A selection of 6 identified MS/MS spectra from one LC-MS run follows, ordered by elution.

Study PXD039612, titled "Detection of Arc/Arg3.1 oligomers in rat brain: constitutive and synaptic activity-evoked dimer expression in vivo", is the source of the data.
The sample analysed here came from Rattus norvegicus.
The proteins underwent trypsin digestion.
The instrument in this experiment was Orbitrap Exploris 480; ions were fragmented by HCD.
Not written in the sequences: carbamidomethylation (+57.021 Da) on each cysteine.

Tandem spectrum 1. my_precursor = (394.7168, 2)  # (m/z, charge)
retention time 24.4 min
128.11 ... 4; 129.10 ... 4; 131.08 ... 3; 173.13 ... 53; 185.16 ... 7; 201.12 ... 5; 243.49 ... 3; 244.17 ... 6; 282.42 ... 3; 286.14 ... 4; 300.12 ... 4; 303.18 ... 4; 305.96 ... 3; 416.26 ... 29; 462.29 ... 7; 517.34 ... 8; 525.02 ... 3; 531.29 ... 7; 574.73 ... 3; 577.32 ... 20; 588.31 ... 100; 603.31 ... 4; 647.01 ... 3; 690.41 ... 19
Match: SIGDLGAR, probability 0.99
Assigned peaks: 173.13 [a2+], 201.12 [b2+], 286.14 [y6-NH3++], 303.18 [y3+], 416.26 [y4+], 531.29 [y5+], 588.31 [y6+]

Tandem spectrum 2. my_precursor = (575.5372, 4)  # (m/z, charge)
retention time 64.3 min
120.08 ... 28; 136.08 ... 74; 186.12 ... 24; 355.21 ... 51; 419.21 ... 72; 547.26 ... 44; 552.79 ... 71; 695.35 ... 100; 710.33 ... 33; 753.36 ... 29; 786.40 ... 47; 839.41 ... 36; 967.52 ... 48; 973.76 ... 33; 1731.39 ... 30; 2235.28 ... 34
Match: HAAQELFGIHVADVTYQPM[Oxidation]R, probability 0.90
Assigned peaks: 120.08 [F immonium], 136.08 [Y immonium], 355.21 [y3-CH4SO+], 419.21 [y3+], 547.26 [y4+], 552.79 [b10++], 695.35 [b13++], 710.33 [y5+], 786.40 [b15-H2O++], 967.52 [b9+]

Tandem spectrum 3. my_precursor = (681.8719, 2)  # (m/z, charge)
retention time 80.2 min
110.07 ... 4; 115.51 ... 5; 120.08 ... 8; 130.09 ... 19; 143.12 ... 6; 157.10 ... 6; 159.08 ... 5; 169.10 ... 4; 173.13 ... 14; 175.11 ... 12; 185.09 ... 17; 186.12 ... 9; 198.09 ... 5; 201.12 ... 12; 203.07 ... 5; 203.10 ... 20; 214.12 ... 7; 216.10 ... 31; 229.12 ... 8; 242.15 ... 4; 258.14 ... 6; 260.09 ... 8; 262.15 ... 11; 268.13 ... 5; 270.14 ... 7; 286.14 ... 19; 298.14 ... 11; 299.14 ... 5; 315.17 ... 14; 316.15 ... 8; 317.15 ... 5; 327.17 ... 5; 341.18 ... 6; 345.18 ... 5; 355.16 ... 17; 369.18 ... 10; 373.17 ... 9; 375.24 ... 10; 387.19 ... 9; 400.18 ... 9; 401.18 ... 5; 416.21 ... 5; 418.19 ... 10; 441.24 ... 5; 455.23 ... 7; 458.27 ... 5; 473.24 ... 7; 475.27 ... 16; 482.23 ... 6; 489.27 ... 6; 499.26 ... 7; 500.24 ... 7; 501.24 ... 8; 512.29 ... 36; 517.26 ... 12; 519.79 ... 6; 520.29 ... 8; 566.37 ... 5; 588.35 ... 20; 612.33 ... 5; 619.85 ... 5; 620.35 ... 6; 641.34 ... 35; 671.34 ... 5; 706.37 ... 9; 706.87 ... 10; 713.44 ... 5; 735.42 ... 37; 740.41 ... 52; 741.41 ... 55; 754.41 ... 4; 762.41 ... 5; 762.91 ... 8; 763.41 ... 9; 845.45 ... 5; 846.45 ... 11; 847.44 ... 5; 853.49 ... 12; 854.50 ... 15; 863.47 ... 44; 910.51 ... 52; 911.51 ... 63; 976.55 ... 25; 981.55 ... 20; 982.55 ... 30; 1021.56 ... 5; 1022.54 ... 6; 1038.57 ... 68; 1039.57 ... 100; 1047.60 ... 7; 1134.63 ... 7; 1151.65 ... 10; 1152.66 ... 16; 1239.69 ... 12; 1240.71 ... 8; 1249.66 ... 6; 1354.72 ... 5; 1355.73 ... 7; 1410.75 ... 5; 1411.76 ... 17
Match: LDSALQFLTAQR, probability 0.99
Assigned peaks: 120.08 [F immonium], 201.12 [a2+], 229.12 [b2+], 298.14 [b3-H2O+], 316.15 [b3+], 369.18 [b4-H2O+], 387.19 [b4+], 475.27 [y4+], 588.35 [y5+], 735.42 [y6+], 845.45 [y7-H2O+], 846.45 [y7-NH3+], 863.47 [y7+], 976.55 [y8+], 1047.60 [y9+], 1134.63 [y10+], 1249.66 [y11+]
Apparently also in the isolation window: TTTNVLGDSLGAGIVEHLSR, 3+, precursor 680.69. Ions: 203.10 [b2+], 262.15 [y2+], 375.24 [y3+], 418.19 [b4+], 512.29 [y4+], 517.26 [b5+], 641.34 [y5+], 740.41 [y6+], 853.49 [y7+], 910.51 [y8+], 981.55 [y9+], 1038.57 [y10+]

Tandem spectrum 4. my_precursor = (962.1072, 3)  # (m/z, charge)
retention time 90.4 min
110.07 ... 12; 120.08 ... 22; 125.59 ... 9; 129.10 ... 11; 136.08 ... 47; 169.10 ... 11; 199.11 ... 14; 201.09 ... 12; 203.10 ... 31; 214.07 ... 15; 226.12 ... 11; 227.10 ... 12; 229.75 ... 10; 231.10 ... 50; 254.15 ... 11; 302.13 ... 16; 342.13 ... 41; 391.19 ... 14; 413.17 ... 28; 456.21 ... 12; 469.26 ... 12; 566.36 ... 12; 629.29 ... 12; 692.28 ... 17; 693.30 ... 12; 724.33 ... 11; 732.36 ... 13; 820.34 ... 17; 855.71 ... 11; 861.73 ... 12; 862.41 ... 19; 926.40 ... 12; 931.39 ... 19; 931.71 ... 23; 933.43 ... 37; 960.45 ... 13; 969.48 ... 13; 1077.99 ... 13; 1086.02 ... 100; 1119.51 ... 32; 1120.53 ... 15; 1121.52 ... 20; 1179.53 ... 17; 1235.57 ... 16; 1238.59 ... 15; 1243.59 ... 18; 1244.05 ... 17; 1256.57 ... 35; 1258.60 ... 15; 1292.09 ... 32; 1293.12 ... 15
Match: TEAPEDAPGVQELYQHWLQGEDSER, probability 0.90
Assigned peaks: 110.07 [H immonium], 136.08 [Y immonium], 199.11 [int(PE-CO)], 201.09 [int(EA)], 203.10 [a2+], 226.12 [int(APG)], 227.10 [int(PE)], 231.10 [b2+], 254.15 [int(PGV)], 302.13 [b3+], 342.13 [int(PED)], 391.19 [y3+], 413.17 [int(APED)], 692.28 [y6+], 820.34 [y7+], 861.73 [y22+++], 933.43 [y8+], 1086.02 [y18++], 1119.51 [y9+], 1121.52 [y19++], 1256.57 [y10+], 1292.09 [y22++]

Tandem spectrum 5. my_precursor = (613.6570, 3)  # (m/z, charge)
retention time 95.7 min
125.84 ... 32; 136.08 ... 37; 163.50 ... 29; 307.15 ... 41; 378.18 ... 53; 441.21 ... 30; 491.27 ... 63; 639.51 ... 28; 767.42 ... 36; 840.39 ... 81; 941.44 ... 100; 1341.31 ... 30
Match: IGLSVSEVITGYEIACK, probability 0.90
Assigned peaks: 136.08 [Y immonium], 307.15 [y2+], 378.18 [y3+], 491.27 [y4+], 840.39 [y7+], 941.44 [y8+]

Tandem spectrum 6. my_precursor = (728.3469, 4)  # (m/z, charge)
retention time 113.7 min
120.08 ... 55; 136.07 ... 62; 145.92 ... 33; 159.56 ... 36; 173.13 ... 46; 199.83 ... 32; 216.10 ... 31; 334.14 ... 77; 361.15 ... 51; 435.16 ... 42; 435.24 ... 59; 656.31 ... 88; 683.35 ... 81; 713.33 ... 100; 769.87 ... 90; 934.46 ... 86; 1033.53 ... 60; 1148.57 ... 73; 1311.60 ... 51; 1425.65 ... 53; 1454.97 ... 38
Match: FADIYMASLSCLLNYDVNHTFYPR, probability 0.90
Assigned peaks: 120.08 [F immonium], 136.07 [Y immonium], 334.14 [b3+], 361.15 [int(LSC)], 435.24 [y3+], 656.31 [y10++], 683.35 [y5+], 713.33 [y11++], 769.87 [y12++], 934.46 [y7+], 1033.53 [y8+], 1148.57 [y9+], 1311.60 [y10+], 1425.65 [y11+]